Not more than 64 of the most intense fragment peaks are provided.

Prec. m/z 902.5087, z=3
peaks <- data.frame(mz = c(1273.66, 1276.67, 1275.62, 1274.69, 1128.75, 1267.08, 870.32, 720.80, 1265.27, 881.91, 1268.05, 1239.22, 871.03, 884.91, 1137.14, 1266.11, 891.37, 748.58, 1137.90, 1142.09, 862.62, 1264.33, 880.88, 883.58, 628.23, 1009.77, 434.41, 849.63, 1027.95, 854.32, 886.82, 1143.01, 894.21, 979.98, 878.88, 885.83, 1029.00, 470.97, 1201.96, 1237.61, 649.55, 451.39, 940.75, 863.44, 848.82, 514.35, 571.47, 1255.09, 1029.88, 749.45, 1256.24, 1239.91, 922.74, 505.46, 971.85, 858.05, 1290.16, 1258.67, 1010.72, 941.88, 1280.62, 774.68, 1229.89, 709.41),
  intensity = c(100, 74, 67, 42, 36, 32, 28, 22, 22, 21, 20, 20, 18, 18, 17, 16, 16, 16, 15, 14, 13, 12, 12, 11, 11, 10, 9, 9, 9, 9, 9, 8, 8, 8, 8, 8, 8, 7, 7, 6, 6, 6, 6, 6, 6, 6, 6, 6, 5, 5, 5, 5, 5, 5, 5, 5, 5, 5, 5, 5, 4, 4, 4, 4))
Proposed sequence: [TMTpro]-ESQVNFQEGQLNSGK[TMTpro]K[TMTpro]
Conf.: confident
Elemental formula: C99[13C]21H196N26[15N]6O37
Calculated mass: 2704.4966 Da
Precursor error: +2.8 ppm
Explained intensity: 21%
Protein match: Centromere protein F (CENPF, P49454)
Position in protein: 94-109
Protein's organism: Homo sapiens
Measured neutral mass: 2704.504 Da
Residues whose order the peaks leave open: S2-Q3, F6-E8, G9-Q10, G14-K15
Ion assignments:
y8(2+): 720.80
b4: 748.58
y5: 1142.09
b5: 862.62
b13(2+) or y2: 883.58
y6(2+): 628.23
b6 or y4-18: 1009.77
b1: 434.41
y4: 1027.95
y5 iso1: 1143.01
y12(2+): 979.98
y3(2+): 470.97
b3: 649.55
y1: 451.39
y3: 940.75
b5 iso1: 863.44
y5(2+): 571.47
y6: 1255.09
b4 iso1: 749.45
y6 iso1: 1256.24
y3 iso1: 941.88

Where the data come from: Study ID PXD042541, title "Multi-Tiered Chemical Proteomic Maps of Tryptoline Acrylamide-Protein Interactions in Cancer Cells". Source species: Homo sapiens. Human cancer cells treated with alkynylated stereoprobes; labelled proteins enriched and analysed by multiplexed chemoproteomic LC-MS/MS on Orbitrap Fusion/Eclipse. The sample: strain: Ramos; material: cells. The digesting enzyme was trypsin. These are CID spectra. Expect fragment mass errors of up to 0.5 m/z.